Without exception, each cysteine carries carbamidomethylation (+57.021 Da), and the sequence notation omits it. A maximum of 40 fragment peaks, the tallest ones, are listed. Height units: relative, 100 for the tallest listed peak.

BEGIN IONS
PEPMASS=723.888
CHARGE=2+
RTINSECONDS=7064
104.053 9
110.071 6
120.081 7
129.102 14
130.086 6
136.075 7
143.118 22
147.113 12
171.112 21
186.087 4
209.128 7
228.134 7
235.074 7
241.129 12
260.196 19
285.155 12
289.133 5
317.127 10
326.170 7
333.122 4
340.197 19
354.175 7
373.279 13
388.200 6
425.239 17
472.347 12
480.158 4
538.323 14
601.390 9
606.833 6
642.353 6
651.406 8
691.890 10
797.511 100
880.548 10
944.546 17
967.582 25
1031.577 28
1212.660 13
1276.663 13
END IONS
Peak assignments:
imm(M)	104.05
y1-H2O	129.10
y1-NH3	130.09
a2	143.12
y1	147.11
b2	171.11
int(AGG)	186.09
b3	228.13
int(SM(+15.99))	235.07
y2	260.20
b4	285.16
int(AGGM)	317.13
int(PVE)	326.17
int(GGMS)	333.12
y3	373.28
int(PVEV)	425.24
y4	472.35
int(PVEVI)	538.32
y5	601.39
int(PVEVIL)	651.41
precursor-CH4SO++	691.89
y7	797.51
y8-CH4SO	880.55
y8	944.55
y9-CH4SO	967.58
y9	1031.58
y12-CH4SO	1212.66
y12	1276.66
Peptide: VAGGMSM(+15.99)PVEVILK (prob. 99%)
PTMs: oxidation on M7
Elemental formula: C63H111N15O19S2
Monoisotopic mass: 1445.7622 Da
Intensity explained: 83%
Backbone bonds with an ion: 11 of 13
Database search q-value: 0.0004
Precursor neutral mass: 1445.761 Da
Stretches of unproven order: V1-A2, P8-V9

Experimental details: Experimental condition: organism: microbial mat metagenome (Epsilon- and Gammaproteobacteria); material: filamentous microbial biofilm; setting: shallow-water marine gas vent, about 3 m depth; extract: total protein, Laemmli buffer and urea, in-gel trypsin digest; method: label-free nanoLC-MS/MS, C18, Q Exactive HF, data-dependent acquisition. The digestion used trypsin.